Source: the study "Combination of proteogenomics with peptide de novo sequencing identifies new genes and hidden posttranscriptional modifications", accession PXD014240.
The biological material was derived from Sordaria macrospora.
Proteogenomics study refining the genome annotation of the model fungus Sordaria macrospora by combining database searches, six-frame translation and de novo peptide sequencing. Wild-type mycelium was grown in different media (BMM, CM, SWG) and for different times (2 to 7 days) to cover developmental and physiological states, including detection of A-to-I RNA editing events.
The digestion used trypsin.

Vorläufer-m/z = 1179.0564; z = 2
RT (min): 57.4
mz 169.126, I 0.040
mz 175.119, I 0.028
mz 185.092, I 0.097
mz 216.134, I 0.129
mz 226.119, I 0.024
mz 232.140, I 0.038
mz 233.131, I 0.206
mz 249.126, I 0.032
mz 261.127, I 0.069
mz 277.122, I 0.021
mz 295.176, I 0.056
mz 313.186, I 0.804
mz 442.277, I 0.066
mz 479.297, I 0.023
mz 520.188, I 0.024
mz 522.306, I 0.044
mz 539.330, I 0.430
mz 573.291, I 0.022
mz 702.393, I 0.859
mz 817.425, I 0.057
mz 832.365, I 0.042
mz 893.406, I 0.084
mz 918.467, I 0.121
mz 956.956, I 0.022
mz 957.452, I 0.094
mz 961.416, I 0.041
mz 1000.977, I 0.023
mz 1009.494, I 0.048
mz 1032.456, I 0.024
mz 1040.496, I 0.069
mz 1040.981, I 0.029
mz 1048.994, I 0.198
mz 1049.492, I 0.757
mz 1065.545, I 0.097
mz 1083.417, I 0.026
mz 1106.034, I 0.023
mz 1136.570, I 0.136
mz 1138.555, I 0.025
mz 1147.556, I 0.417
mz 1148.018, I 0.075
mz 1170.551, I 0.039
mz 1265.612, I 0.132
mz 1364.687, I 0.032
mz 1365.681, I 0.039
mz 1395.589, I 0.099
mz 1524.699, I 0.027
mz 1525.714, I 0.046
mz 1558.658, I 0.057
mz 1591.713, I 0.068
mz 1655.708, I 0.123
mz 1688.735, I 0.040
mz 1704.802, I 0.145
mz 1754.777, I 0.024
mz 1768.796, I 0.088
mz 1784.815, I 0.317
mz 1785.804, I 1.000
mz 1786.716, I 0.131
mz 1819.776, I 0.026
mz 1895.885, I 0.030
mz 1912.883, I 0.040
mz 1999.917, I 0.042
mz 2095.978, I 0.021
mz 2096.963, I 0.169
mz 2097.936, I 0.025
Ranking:
1) M(+15.99)IPSKPM(+31.99)C(+57.02)VEAFTDYPPLGR [0.90]
Modifications: oxidation on M1, dioxidation on M7 and carbamidomethylation on C8; Formula: C103H161N25O32S3; Precursor error: +3.4 ppm; Intensity explained: 57%
Identified fragments:
702.393: y6
313.186: internal PSK
539.330: y5
1784.815: y15
233.131: a2
1048.994: y18 2+
2096.963: y18
1136.570: y10
1265.612: y11
216.134: internal SK
1655.708: b14
918.467: y8
185.092: internal PS
1065.545: y9
261.127: b2
1040.496: y18-NH3 2+
1591.713: b14-CH4SO
442.277: y4
817.425: y7
295.176: internal PSK-H2O
1525.714: y13 isotope
522.306: y5-NH3
1999.917: y17
1912.883: y16
1170.551: precursor-NH3 2+
1365.681: y12 isotope
232.140: y2
1364.687: y12
1895.885: y16-NH3
175.119: y1
1524.699: y13
520.188: internal PM(+31.99)C(+57.02)V
1754.777: b15-CH4SO
956.956: y16 2+